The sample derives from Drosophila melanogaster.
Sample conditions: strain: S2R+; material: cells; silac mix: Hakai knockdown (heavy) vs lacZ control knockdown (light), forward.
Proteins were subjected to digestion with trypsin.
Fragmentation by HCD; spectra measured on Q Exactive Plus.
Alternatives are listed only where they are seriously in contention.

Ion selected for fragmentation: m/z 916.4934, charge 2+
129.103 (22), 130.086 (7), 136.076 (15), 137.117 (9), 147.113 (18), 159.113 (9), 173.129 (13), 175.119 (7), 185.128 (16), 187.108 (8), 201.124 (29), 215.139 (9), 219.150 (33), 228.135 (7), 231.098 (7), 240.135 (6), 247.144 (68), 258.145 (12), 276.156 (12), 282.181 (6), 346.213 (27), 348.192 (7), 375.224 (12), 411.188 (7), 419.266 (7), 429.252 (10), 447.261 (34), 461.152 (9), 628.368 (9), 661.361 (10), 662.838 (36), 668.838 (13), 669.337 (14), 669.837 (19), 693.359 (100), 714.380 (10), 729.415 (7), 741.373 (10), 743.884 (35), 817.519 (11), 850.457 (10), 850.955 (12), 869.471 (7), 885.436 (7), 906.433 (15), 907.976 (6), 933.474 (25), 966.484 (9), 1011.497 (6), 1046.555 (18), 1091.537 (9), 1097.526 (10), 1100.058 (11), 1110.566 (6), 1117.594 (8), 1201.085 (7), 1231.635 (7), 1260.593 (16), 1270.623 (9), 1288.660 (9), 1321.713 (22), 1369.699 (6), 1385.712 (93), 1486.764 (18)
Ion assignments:
m/z 147.113: y(1)
m/z 276.156: y(2)
m/z 375.224: y(3)
m/z 628.368: y(6)
m/z 729.415: y(7)
m/z 933.474: y(9)
m/z 1046.555: y(10)
m/z 1117.594: y(11)
m/z 1231.635: y(12)
m/z 1288.660: y(13)
m/z 1385.712: y(14)
m/z 693.359: y(14)++
m/z 1486.764: y(15)
m/z 743.884: y(15)++
m/z 247.144: b(2)
m/z 346.213: b(3)
m/z 447.261: b(4)
m/z 129.103: y(1)-H2O
m/z 130.086: y(1)-NH3
m/z 258.145: y(2)-H2O
m/z 869.471: y(9)-CH4SO
m/z 1321.713: y(14)-CH4SO
m/z 661.361: y(14)-CH4SO++
m/z 429.252: b(4)-H2O
m/z 219.150: a(2)
m/z 419.266: a(4)
m/z 907.976: prec-NH3++
m/z 173.129: int. VT-CO
m/z 185.128: int. AL
m/z 201.124: int. VT
Top candidate: FVVTPGNALGM(+15.99)TGPVVEK [90%]
Modifications: oxidation on M11
Error: +9.4 ppm
Bonds covered: 13 of 17
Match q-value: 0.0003
Stretches of unproven order: F1-V2, G10-M11, G13-V15